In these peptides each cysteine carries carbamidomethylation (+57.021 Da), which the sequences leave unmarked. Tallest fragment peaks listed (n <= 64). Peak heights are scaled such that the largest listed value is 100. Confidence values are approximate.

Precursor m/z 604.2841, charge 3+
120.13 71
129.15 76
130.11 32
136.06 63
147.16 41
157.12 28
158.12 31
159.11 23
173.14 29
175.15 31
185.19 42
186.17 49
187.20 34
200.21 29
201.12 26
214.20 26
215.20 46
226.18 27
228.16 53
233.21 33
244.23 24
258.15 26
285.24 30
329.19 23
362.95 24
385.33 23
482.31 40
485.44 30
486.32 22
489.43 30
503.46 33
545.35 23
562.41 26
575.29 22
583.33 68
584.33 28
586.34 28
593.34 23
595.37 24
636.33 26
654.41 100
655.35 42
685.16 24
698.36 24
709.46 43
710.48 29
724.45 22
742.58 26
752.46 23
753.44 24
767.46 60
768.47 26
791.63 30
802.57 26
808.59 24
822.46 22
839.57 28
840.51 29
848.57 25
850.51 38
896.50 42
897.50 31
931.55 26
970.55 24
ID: NAVNSETAQELATCFR - very high, 99%
PTMs: only the fixed ones
Elemental formula: C74H119N23O28S
Explained intensity: 31%
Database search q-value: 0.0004
Protein: Enoyl-CoA hydratase (A0A913XY50)
Position in protein: 50-65
Order not shown by the fragments: N1-A2, N4-Q9, C14-F15
Assigned peaks:
175.15: y1+
482.31: y3+
583.33: y4+
654.41: y5+
767.46: y6+
896.50: y7+
186.17: b2+
285.24: b3+
636.33: y5-H2O+
385.33: b8-H2O++
158.12: a2+
120.13: imm. F
584.33: y4+ iso1
655.35: y5+ iso1
768.47: y6+ iso1

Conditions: The sample is from Exaiptasia diaphana. Digestion of the proteins employed trypsin. MS instrument: Orbitrap Fusion Lumos | fragmentation: HCD. The fragment scans are low resolution (about ±0.5 m/z).